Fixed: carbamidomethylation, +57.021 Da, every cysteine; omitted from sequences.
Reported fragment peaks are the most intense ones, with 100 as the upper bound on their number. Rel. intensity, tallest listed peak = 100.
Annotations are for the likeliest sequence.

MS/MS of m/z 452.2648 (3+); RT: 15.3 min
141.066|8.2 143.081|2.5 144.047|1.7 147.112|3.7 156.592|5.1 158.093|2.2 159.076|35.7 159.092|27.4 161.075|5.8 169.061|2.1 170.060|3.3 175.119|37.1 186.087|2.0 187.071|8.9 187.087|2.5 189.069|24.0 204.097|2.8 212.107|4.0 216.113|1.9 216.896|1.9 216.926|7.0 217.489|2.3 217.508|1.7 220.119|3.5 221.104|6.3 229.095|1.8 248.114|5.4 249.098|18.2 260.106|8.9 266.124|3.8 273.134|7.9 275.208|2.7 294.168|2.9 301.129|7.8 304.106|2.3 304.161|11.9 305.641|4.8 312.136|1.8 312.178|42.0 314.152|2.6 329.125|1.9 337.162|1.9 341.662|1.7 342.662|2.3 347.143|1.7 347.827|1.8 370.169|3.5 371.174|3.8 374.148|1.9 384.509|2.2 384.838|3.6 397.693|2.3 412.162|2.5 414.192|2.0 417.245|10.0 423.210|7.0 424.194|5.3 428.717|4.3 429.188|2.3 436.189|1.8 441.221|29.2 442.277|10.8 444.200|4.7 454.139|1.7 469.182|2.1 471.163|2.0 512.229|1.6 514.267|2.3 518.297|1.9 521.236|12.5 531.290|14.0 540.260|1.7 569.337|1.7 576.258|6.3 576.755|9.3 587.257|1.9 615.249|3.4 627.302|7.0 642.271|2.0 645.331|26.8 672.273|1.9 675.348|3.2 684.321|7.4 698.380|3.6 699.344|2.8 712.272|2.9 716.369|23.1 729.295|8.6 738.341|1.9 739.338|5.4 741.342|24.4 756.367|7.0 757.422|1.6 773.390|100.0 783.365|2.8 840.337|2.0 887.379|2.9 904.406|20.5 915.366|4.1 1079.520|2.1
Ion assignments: {"175.119": "y1", "442.277": "y4", "569.337": "b5", "698.380": "b6", "158.093": "y1-17"}
Proposed peptide: LRAVEESKPGLR
Reliability: 90%
Could also be: none
Mods: none | Elemental formula: C58H103N19O18 | Calculated mass: 1353.7728 Da | Error: -0.2 ppm | Intensity explained: 7% | Bond coverage: 4 of 11 | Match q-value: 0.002 | Measured neutral mass: 1353.773 Da | Residues the ladder does not order: L1-E5, S7-K8, P9-L11
Likely interfering peptide: DAQHYGGWEHR (3+), giving b2 187.071, y2 312.178, y3 441.221, b5 615.249, y4 627.302, b6 672.273, y5 684.321, b7 729.295, y6 741.342, y7 904.406

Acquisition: Sample: Bos taurus. Recorded for this sample: material: anterior pituitary; treatment: high plane of nutrition; time: 21 weeks of age. Protein cleavage by trypsin. MS instrument: Q Exactive HF | fragmentation: HCD.